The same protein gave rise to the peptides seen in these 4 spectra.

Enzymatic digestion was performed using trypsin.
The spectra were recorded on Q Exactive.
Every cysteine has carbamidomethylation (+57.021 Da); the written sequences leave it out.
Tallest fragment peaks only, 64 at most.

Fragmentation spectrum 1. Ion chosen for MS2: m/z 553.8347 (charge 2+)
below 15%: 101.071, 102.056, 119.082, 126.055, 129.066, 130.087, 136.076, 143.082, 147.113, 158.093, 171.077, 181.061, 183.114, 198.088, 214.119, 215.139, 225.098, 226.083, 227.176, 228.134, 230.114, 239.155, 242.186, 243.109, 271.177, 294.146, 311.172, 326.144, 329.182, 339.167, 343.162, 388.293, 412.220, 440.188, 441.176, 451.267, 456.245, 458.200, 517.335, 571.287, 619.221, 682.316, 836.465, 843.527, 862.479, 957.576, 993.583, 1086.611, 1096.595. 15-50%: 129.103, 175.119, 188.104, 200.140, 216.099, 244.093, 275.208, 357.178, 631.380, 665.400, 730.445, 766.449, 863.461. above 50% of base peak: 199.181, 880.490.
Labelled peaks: y1 175.119; y3 451.267; y5 665.400; y6 766.449; y7 880.490; y8 993.583; b2 227.176; y1-NH3 158.093; y2-NH3 271.177; y7-H2O 862.479; y7-NH3 863.461; a2 199.181; internal INT-H2O 311.172; internal INT 329.182; imm(Y) 136.076
Peptide: LINTLTYLR - 99%
Likely also present: NTQNIENLVNELKK, 3+, precursor 552.97. Ions: y1 147.113; b2 216.099; y2 275.208; y3 388.293; b4 458.200; y4 517.335; b5 571.287; y5 631.380; y6 730.445; y7 843.527; y8 957.576; y9 1086.611

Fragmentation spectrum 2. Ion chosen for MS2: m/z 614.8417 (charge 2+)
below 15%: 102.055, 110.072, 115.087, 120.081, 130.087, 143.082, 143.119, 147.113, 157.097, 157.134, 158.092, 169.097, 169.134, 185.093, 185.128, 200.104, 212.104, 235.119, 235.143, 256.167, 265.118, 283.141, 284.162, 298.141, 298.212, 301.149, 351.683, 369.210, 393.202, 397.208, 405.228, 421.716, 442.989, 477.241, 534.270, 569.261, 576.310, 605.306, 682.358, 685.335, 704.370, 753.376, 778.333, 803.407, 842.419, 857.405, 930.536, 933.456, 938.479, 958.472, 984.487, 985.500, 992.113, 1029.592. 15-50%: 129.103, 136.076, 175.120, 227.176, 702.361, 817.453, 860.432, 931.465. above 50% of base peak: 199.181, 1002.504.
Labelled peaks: y1 175.120; y3 405.228; y4 534.270; y5 605.306; y6 702.361; y6++ 351.683; y7 803.407; y8 860.432; y9 931.465; y10 1002.504; b2 227.176; b3 298.212; y1-NH3 158.092; y6-NH3 685.335; y7-H2O++ 393.202; y8-H2O 842.419; y8-H2O++ 421.716; y10-H2O 984.487; a2 199.181; internal AA-CO 115.087; internal AA 143.082; internal IA-CO 157.134; internal PA 169.097; internal IA 185.128; internal AAG 200.104; internal IAA 256.167; internal PAE 298.141; internal AAGT 301.149; internal PAEV 397.208; imm(E) 102.055
Peptide: IIAAGTPAEVMR - 99%

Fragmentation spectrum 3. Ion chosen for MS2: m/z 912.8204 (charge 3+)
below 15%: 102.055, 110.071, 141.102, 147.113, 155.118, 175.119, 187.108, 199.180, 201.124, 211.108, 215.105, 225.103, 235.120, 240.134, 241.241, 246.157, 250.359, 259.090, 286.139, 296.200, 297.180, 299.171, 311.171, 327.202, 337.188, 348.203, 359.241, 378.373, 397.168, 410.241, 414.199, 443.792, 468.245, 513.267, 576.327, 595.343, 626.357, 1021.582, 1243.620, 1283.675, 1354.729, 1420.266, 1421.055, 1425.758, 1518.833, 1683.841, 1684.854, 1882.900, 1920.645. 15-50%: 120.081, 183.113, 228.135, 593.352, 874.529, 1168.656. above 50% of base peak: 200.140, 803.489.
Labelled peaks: y1 175.119; y2 246.157; y3 359.241; y5 593.352; y5++ 297.180; y7 803.489; y8 874.529; y9 1021.582; y10 1168.656; y11 1283.675; y12 1354.729; y13 1425.758; y15 1683.841; b2 228.135; b3 299.171; b4 414.199; b5 513.267; b6 626.357; y5-NH3 576.327; b2-NH3 211.108; b4-NH3 397.168; a2 200.140; internal TV-H2O 183.113; internal DV-CO 187.108; internal TV 201.124; internal DV 215.105; internal PH 235.120; internal EE 259.090; internal ADV 286.139; internal VLN 327.202; internal IPH 348.203; imm(E) 102.055; imm(H) 110.071; imm(F) 120.081; y15 13C 1684.854
Peptide: NIADVLNLTVEEAADFFAPIPHIAR - 99%

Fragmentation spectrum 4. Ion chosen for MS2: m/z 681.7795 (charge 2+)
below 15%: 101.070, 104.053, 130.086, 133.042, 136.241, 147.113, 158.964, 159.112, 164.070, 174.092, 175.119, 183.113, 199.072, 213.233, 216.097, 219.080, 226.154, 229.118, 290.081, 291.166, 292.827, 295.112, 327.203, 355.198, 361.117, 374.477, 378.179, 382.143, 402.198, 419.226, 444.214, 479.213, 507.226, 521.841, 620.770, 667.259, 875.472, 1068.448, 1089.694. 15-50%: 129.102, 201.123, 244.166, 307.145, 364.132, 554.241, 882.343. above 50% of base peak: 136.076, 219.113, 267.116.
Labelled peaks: y1 147.113; y2 307.145; y3 378.179; y4 507.226; y5 667.259; y7 882.343; y9 1068.448; b2 295.112; b3 382.143; y1-H2O 129.102; y1-NH3 130.086; b3-H2O 364.132; a2 267.116; internal SQ 216.097; internal MS 219.080; internal CE 290.081; internal CEA 361.117; internal SVSQ 402.198; imm(Q) 101.070; imm(M) 104.053; imm(C(cam)) 133.042; imm(Y) 136.076
Peptide: YMSVSQCEACK - 99%

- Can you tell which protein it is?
  UvrABC system protein A (uvrA, A0A0B7GW84, Treponema phagedenis).

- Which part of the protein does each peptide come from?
  YMSVSQCEACK (415-425), LINTLTYLR (542-550), IIAAGTPAEVMR (586-597), NIADVLNLTVEEAADFFAPIPHIAR (797-821).

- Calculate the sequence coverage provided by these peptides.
  Of 959 residues, they cover 57 (6%).